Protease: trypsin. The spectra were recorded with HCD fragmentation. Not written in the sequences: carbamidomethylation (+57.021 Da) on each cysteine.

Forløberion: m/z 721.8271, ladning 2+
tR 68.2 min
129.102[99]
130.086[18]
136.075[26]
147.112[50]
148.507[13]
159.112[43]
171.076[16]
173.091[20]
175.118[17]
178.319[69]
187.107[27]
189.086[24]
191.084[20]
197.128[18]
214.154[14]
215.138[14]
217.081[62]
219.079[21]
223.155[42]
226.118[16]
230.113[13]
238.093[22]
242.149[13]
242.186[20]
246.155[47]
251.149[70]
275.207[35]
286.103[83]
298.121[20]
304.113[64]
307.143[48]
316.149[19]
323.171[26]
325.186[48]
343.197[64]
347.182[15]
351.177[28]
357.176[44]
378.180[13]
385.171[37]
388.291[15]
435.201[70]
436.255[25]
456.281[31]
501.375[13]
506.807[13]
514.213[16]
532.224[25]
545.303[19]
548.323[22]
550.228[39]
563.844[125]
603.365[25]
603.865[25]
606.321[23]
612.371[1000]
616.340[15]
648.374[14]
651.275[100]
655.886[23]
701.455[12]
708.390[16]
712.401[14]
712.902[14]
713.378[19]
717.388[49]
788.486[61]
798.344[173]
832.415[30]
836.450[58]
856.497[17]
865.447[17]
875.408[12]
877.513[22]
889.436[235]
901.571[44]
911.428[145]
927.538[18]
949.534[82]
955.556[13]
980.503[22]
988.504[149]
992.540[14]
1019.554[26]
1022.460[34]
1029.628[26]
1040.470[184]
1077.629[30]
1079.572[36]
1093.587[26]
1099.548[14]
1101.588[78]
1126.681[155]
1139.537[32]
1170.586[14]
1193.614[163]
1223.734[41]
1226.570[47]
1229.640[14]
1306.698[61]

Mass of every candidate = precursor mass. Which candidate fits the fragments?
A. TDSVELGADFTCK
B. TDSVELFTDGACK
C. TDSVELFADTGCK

Final answer: B, TDSVELFTDGACK. Looking at matched b and y ions, we get 10 for A, 14 for B and 11 for C.

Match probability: 99%
Fragment ions: 129.10: y1-H2O, 130.09: y1-NH3, 147.11: y1, 189.09: a2, 217.08: b2, 286.10: b3-H2O, 304.11: b3, 307.14: y2, 316.15: int. SVE, 378.18: y3, 385.17: b4-H2O, 435.20: y4, 514.21: b5-H2O, 532.22: b5, 550.23: y5, 651.28: y6, 798.34: y7, 875.41: b8-H2O, 911.43: y8, 1022.46: y9-H2O, 1040.47: y9, 1139.54: y10, 1226.57: y11
Likely also present: LTQLVGDTAAIDAR, charge 2, m/z 722.39; its peaks: 175.12: y1, 215.14: b2, 246.16: y2, 343.20: b3, 456.28: b4, 545.30: y5, 612.37: b6, 616.34: y6, 717.39: y7, 832.42: y8, 889.44: y9, 988.50: y10, 1101.59: y11, 1229.64: y12